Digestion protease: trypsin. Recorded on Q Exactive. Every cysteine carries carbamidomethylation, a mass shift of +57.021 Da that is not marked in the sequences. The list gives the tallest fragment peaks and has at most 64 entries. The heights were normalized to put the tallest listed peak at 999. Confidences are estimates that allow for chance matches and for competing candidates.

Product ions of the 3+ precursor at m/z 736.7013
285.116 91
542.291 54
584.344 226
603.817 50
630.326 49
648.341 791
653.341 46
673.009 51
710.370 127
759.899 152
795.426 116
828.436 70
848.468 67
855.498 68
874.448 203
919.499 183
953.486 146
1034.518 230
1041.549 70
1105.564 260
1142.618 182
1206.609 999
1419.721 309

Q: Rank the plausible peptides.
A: SSQSASAAVNVTADASIPKEM[Oxidation]K (0.85) or SSQSASAAVNVTADASIP[Oxidation]KEMK (0.15)

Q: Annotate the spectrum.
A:
y5: 648.34
y7: 848.47
y8: 919.50
y9: 1034.52
y10: 1105.56
y11: 1206.61
y11²⁺: 603.82
y12²⁺: 653.34
y13: 1419.72
y13²⁺: 710.37
y14²⁺: 759.90
y15²⁺: 795.43
y17²⁺: 874.45
y19²⁺: 953.49
y5-CH4SO: 584.34
y5-H2O: 630.33
y8-CH4SO: 855.50
y11-CH4SO: 1142.62
b3-H2O: 285.12

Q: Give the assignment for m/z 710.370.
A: You are looking at y13²⁺ at m/z 710.370, which corresponds to the last 13 residues (NVTADASIPKEMK), charge 2+.